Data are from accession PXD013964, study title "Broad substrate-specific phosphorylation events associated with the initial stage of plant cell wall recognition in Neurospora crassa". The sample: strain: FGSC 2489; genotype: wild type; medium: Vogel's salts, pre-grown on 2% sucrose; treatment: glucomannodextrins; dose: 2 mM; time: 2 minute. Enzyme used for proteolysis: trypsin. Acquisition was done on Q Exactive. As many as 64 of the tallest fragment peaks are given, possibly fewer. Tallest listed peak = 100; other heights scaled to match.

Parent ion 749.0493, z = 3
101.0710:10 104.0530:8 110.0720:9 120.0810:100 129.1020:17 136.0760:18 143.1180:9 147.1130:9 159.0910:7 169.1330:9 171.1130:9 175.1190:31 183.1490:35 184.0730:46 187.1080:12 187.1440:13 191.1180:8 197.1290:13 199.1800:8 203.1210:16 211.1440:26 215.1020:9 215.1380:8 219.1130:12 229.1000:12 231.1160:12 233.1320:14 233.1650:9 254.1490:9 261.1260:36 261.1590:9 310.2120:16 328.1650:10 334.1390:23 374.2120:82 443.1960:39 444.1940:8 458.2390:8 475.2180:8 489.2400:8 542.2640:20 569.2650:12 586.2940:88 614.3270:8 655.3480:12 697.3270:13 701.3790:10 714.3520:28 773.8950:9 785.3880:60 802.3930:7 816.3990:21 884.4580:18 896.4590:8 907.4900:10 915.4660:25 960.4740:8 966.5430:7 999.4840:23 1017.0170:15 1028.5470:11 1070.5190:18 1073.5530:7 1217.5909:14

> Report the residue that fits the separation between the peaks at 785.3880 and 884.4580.
Between the peaks lies a gap of 99.0700, matching valine (V), for which the residue mass is 99.0684.

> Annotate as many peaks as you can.
y1 +R at 175.1190, y4 +DQA at 489.2400, y5 +P at 586.2940, y6 +Q at 714.3520, y7 +A at 785.3880, y8 +V at 884.4580, y9 +D at 999.4840, y10 +A at 1070.5190, y11 +F at 1217.5909, b2 +M[Oxidation]L at 261.1260, b3 +L at 374.2120, b7 at 816.3990, b8 +V at 915.4660, b9 +I at 1028.5470, y5-NH3 at 569.2650, y6-NH3 at 697.3270, b2-CH4SO at 197.1290, b3-CH4SO at 310.2120, a2 at 233.1320, int(VA-CO) at 143.1180, int(VA) at 171.1130, int(LP-CO) at 183.1490, int(VD-CO) at 187.1080, int(FA-CO) at 191.1180, int(MV-CO) at 203.1210, int(LP) at 211.1440, int(VD) at 215.1020, int(FA) at 219.1130, int(PM) at 229.1000, int(MV) at 231.1160, int(IF-CO) at 233.1650, int(IF) at 261.1590, int(FAD) at 334.1390, int(PMVD) at 443.1960, int(PMVDV) at 542.2640, int(PMVDVI) at 655.3480, Q immonium at 101.0710, M immonium at 104.0530, F immonium at 120.0810

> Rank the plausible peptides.
M[Oxidation]LLPMVDVIFADVAQPDQAR [0.95]; or MLLPM[Oxidation]VDVIFADVAQPDQAR [0.05]
The peaks do not settle the modification site.

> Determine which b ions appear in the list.
b2, b3, b7, b8 and b9.

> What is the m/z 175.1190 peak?
The peak at m/z 175.1190 comes from y1, that is, the last residue (R), charge 1+.